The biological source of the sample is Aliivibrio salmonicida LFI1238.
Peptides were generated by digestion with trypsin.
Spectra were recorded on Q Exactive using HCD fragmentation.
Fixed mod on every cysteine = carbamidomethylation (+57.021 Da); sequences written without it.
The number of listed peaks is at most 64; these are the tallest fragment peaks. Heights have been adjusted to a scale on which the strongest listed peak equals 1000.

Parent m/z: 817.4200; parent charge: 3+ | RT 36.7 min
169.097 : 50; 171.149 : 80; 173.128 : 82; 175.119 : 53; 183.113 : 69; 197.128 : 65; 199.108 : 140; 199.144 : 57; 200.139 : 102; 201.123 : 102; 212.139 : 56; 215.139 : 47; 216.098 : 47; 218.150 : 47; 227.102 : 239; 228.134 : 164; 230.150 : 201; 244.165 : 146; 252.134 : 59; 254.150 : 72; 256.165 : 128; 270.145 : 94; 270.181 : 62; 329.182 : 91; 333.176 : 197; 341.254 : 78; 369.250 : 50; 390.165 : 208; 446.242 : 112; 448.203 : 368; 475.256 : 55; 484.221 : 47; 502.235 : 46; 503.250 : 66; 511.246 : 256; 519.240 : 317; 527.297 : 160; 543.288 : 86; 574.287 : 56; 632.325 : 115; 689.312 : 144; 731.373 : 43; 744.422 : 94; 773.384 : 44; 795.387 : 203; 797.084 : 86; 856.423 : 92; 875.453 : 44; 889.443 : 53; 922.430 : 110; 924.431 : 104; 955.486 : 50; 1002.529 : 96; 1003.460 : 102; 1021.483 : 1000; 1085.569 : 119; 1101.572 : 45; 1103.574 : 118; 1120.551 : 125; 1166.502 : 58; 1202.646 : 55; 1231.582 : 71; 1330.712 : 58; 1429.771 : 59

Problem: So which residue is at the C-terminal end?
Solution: Lysine, written K.

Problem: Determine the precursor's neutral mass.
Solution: Computed: 2449.238 Da. Method: (m/z − 1.00728) × 3.

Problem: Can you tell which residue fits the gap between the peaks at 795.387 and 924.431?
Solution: Subtraction gives 129.044, which matches the residue mass of glutamate (E) (129.043).

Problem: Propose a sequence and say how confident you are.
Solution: TKPATMTTGLTVQVPEYIAN(deam)GEK, secure, 99%

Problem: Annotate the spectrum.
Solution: y3 333.176, y4 448.203, y5 519.240, y6 632.325, y7 795.387, y8 924.431, y9 1021.483, y9(2+) 511.246, y10 1120.551, b2 230.150, b7 731.373, b9 889.443, b10 1002.529, b11 1103.574, b12 1202.646, b13 1330.712, b14 1429.771, y9-18(2+) 502.235, y11-17 1231.582, b2-18 212.139, b11-18 1085.569, b11-18(2+) 543.288, int(PA) 169.097, int(TV-28) 173.128, int(TV-18) 183.113, int(VP) 197.128, int(PE-28) 199.108, int(VQ-28) 200.139, int(TV) 201.123, int(LT) 215.139, int(PE) 227.102, int(VQ) 228.134, int(PAT-18) 252.134, int(PAT) 270.145, int(TVQ) 329.182, int(PEY) 390.165, int(PEYI) 503.250, int(PEYIA) 574.287, int(PEYIAN(deam)) 689.312

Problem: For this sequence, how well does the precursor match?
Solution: Calculated m/z 817.4210 implies an error of -1.2 ppm.

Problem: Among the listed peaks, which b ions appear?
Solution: b2, b7, b9, b10, b11, b12, b13 and b14.

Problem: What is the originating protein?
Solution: Elongation factor P-like protein (VSAL_I1536, B6ELB8), residues 152 to 174.